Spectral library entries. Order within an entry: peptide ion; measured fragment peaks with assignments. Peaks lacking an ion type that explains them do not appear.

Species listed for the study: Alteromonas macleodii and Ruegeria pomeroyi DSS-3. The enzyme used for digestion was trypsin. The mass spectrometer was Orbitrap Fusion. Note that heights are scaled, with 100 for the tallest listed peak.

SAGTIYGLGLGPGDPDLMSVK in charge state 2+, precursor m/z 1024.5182
```
159.076 / 10 b2
213.087 / 7 internal-DP
270.108 / 6 internal-PGD
299.135 / 32 b4-18
317.146 / 17 b4
326.170 / 11 internal-PDL
327.129 / 8 internal-GPGD
333.213 / 12 y3
334.176 / 7 internal-IYG
402.235 / 9 a5
412.219 / 21 b5-18
430.229 / 9 b5
457.211 / 3 internal-PDLM
464.253 / 10 y4
575.279 / 8 b6-18
577.335 / 19 y5
632.303 / 13 b7-18
745.381 / 6 b8-18
789.416 / 100 y7
802.405 / 8 b9-18
915.480 / 5 b10-18
1058.520 / 31 y10
1115.541 / 63 y11
1228.630 / 14 y12
1285.638 / 37 y13
1398.721 / 5 y14
1455.748 / 18 y15
1618.799 / 15 y16
```
Certainty: almost certain

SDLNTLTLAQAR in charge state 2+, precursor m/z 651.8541
```
158.092 / 3 y1-17
175.071 / 7 a2
175.119 / 15 y1
187.144 / 4 internal-TL-28
197.128 / 3 internal-TL-18
198.087 / 5 internal-NT-18
200.102 / 3 internal-AQ
203.066 / 20 b2
215.139 / 5 internal-TL
216.098 / 12 internal-NT
228.134 / 14 internal-LN
246.156 / 11 y2
288.155 / 2 a3
298.139 / 4 b3-18
311.171 / 8 internal-LNT-18
316.150 / 11 b3
329.181 / 7 internal-LNT
357.185 / 4 y3-17
374.214 / 13 y3
428.255 / 4 y8-18^2
430.189 / 4 b4
445.251 / 36 y4
485.280 / 5 y9-18^2
513.229 / 9 b5-18
514.217 / 5 b5-17
531.239 / 6 b5
558.335 / 34 y5
626.315 / 3 b6-18
642.358 / 3 y6-17
659.382 / 100 y6
772.466 / 54 y7
855.504 / 6 y8-18
873.514 / 41 y8
969.546 / 10 y9-18
970.535 / 15 y9-17
987.556 / 35 y9
1083.623 / 3 y10-17
```
Certainty: almost certain